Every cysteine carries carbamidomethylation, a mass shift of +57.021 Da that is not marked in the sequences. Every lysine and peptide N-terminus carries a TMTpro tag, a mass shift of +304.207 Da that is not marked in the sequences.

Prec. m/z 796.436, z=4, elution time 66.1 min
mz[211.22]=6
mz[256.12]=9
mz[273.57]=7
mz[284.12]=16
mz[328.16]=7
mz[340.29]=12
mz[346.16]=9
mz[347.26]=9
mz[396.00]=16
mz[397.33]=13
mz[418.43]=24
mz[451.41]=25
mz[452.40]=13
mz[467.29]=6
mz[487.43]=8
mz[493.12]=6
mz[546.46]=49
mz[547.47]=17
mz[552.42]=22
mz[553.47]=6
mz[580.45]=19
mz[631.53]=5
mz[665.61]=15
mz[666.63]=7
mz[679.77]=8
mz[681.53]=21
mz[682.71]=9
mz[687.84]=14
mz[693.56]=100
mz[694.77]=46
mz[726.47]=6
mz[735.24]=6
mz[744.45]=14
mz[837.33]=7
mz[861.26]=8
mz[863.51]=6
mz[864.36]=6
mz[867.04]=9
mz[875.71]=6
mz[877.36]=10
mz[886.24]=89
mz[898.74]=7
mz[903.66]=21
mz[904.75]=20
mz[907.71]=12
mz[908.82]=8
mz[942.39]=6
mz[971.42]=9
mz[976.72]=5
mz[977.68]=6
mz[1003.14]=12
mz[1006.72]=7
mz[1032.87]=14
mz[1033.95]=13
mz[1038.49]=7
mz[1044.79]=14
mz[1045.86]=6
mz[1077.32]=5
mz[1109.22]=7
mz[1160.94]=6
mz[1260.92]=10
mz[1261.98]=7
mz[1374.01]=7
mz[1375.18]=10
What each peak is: 451.41 y(1), 552.42 y(2), 681.53 y(3), 907.71 y(5), 1044.79 y(6), 580.45 y(7)(2+), 1260.92 y(8), 1374.01 y(9), 837.33 y(11)(2+), 418.43 b(1), 546.46 b(2), 693.56 b(3), 396.00 b(4)(2+), 903.66 b(5), 735.24 y(10)-H2O(2+), 665.61 a(3), 875.71 a(5), 547.47 b(2) iso1, 553.47 y(2) iso1, 682.71 y(3) iso1, 908.82 y(5) iso1, 1045.86 y(6) iso1, 1261.98 y(8) iso1
Top candidate: IQFPIEM(+15.99)SM(+15.99)PWILTDHILETK (firm)
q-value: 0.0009
Order taken from the database: E6-P10, W11-I12

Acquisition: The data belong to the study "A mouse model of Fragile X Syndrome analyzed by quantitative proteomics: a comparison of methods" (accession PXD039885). The sample was sourced from Mus musculus. Experimental condition: material: cerebellum; tmt mix: wild type and Fmr1 knockout. Proteins were subjected to digestion with trypsin. The mass spectrometer used was Orbitrap Eclipse, with HCD as the fragmentation method. Fragment tolerance: 0.5 m/z.